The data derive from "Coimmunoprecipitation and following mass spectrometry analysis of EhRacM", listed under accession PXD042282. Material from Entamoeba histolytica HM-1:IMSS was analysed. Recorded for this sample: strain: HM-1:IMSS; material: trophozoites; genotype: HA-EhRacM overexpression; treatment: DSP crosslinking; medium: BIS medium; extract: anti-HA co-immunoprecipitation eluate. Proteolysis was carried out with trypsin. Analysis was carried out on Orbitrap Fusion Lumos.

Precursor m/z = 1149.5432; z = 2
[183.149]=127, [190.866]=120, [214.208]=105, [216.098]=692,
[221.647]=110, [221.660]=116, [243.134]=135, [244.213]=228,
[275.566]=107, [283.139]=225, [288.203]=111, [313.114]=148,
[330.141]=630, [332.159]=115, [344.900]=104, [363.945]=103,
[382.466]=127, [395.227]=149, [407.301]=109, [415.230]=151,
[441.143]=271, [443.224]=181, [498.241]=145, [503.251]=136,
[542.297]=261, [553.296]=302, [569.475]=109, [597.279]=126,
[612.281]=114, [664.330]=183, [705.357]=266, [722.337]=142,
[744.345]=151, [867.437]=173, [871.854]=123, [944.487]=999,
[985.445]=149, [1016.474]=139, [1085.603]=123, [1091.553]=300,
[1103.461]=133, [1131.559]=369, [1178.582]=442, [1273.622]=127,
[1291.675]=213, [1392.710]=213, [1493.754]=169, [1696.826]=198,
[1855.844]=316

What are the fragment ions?
944.49 is y8 | 216.10 is b2 | 330.14 is b3 | 1178.58 is y10 | 1855.84 is y16 | 1091.55 is y9 | 705.36 is y5 | 542.30 is y4 | 1291.68 is y11 | 1392.71 is y12 | 443.22 is b4 | 1493.75 is y13 | 415.23 is a4 | 395.23 is y3 | 313.11 is b3-NH3 | 1103.46 is b10-NH3 | 332.16 is internal SFP

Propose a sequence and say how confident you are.
1) TNNIC[+57.0215]SDTTLSFPAAYFTFK (99%)

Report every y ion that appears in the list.
y3, y4, y5, y8, y9, y10, y11, y12, y13 and y16.

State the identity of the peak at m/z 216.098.
Assignment for m/z 216.098: b2, i.e. the first 2 residues (TN), charge 1+.

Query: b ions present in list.
b2, b3 and b4.